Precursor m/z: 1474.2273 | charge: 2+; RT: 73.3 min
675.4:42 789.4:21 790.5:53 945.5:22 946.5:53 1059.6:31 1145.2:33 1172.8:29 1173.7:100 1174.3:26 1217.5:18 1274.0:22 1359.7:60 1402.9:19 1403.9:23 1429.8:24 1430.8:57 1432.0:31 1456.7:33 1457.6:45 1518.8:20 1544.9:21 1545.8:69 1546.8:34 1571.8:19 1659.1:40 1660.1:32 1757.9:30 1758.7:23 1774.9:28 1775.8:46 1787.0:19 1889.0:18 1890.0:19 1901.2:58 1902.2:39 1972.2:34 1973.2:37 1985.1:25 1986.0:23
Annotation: y7 at 675.4 | y8 at 790.5 | y10 at 946.5 | y11 at 1059.6 | y12 at 1173.7 | y13 at 1359.7 | y14 at 1430.8 | y15 at 1545.8 | y16 at 1659.1 | y17 at 1787.0 | y18 at 1901.2 | y19 at 1972.2 | y22 2+ at 1145.2 | y24 2+ at 1217.5 | y25 2+ at 1274.0 | b14 at 1402.9 | b17 at 1774.9 | b18 at 1889.0 | y28-H2O 2+ at 1429.8 | b16-NH3 at 1571.8 | b17-NH3 at 1757.9 | y14 13C at 1432.0 | y15 13C at 1546.8 | y16 13C at 1660.1 | b17-NH3 13C at 1758.7 | b18 13C at 1890.0 | y18 13C at 1902.2 | y19 13C at 1973.2
Top hit: ADTNLSGPGYANQIDAWNLGVN[Deamidated]GGLMGIK (prob. 90%)
PTMs: deamidation on N22 | Calculated monoisotopic mass: 2946.4182 Da | Mass error: +7.4 ppm | Intensity explained: 76% | Bonds covered: 15 of 28 | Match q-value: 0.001 | Source protein: Porin (BAE27_08655, A0A1E7YM41) | Location: 250-278 | Precursor neutral mass: 2946.440 Da

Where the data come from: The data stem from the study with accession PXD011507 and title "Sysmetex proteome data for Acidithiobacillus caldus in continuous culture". Organism: Acidithiobacillus caldus. Sample conditions: strain: DSM 8584; genome: GCF_000175575.2; setting: axenic continuous culture, 38 °C; medium: Mackintosh basal salt medium with 5 mM potassium tetrathionate, pH 2.0. Proteolytic enzyme: trypsin. The instrument was LTQ Orbitrap Elite, and the fragmentation method was CID. The fragment scans are low resolution (about ±0.5 m/z).